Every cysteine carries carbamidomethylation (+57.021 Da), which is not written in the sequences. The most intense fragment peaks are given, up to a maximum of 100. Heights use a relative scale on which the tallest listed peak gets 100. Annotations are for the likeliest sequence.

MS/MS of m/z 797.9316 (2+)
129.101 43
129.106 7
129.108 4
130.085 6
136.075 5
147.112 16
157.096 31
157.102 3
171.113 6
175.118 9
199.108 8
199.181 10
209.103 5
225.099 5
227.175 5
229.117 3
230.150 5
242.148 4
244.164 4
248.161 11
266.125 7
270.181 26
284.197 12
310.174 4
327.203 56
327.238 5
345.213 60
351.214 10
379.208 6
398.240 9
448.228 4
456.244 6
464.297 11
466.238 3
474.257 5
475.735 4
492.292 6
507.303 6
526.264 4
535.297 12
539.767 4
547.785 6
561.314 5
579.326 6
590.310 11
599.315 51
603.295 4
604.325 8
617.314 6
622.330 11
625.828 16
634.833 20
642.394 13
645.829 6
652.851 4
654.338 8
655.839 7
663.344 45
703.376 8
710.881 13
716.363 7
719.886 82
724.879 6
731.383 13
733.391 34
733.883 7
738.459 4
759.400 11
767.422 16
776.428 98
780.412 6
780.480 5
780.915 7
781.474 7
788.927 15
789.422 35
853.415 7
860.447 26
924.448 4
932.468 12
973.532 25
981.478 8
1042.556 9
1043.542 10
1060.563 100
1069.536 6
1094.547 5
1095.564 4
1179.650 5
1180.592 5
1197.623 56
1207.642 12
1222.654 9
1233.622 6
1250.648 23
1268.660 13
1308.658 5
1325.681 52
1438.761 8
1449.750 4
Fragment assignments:
m/z 129.101: a1
m/z 130.085: y1-NH3
m/z 147.112: y1
m/z 157.096: b1
m/z 171.113: internal-LG
m/z 199.108: internal-PT
m/z 209.103: internal-AH
m/z 225.099: internal-HS
m/z 230.150: y2-H2O
m/z 242.148: internal-LGA
m/z 248.161: y2
m/z 266.125: internal-GAH
m/z 270.181: b2
m/z 327.203: b3
m/z 345.213: y3
m/z 379.208: internal-LGAH
m/z 398.240: b4
m/z 456.244: y4-H2O
m/z 474.257: y4
m/z 507.303: a5
m/z 535.297: b5
m/z 590.310: y10-H2O 2+
m/z 599.315: y10 2+
m/z 603.295: y5
m/z 604.325: b6-H2O
m/z 617.314: b11-NH3 2+
m/z 622.330: b6
m/z 625.828: b11 2+
m/z 634.833: y11 2+
m/z 654.338: y12-H2O 2+
m/z 663.344: y12 2+
m/z 710.881: y13-H2O 2+
m/z 716.363: b13-NH3 2+
m/z 719.886: y13 2+
m/z 724.879: b13 2+
m/z 759.400: y6
m/z 788.927: parent-H2O 2+
m/z 789.422: parent-NH3 2+
m/z 860.447: y7
m/z 973.532: y8
m/z 1042.556: y9-H2O
m/z 1043.542: y9-NH3
m/z 1060.563: y9
m/z 1180.592: y10-NH3
m/z 1197.623: y10
m/z 1222.654: a11
m/z 1233.622: b11-NH3
m/z 1250.648: b11
m/z 1268.660: y11
m/z 1308.658: y12-NH3
m/z 1325.681: y12
m/z 1438.761: y13
Putative peptide: [Carbamyl]-ILGAHSITREEPTK
Estimated confidence: 99%
Lower-ranked matches: none
Modifications: carbamylation on the N-terminus
Calculated monoisotopic mass: 1593.8475 Da
Precursor error: +0.7 ppm
Cleavages seen: 13 of 13
Protein match: Granzyme A (GZMA, P12544)
Taxon: Homo sapiens
Neutral mass: 1593.849 Da
Order taken from the database: none

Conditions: Taxon: Homo sapiens. Ion dissociation was performed by HCD.